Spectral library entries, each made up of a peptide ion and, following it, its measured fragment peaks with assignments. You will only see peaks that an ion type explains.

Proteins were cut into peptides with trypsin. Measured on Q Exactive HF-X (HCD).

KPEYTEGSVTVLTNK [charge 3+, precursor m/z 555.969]
102.057	20	immonium E
129.104	100	y_1-H2O
130.088	34	y_1-NH3
136.077	57	immonium Y
147.115	83	y_1
244.133	40	y_2-NH3
261.159	19	y_2
362.210	28	y_3
475.295	54	y_4
538.257	26	b_10-NH3²⁺
574.362	24	y_5
675.412	65	y_6
874.401	22	b_8-H2O
892.416	30	b_8
Certainty: confident

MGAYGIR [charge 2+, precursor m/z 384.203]
104.055	100	immonium M
136.078	6	immonium Y
161.076	6	a_2
175.121	34	y_1
189.072	22	b_2
260.110	7	b_3
328.202	3	y_3-NH3
345.229	14	y_3
491.267	3	y_4-NH3
508.294	20	y_4
579.333	22	y_5
636.355	87	y_6
Certainty: confident

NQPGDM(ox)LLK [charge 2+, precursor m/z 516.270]
129.104	34	y_1-H2O
130.088	12	y_1-NH3
147.115	19	y_1
215.117	7	a_2
225.101	4	b_2-H2O
226.085	49	b_2-NH3
243.112	39	b_2
260.200	6	y_2
270.111	5	int(PGD)
395.218	23	y_7²⁺
417.150	5	int(PGDM(ox))
520.322	5	y_4
530.234	11	int(PGDM(ox)L)
643.321	12	int(PGDM(ox)LL)
692.373	12	y_6
725.429	62	y_7-CH4SO
789.428	100	y_7
Certainty: confident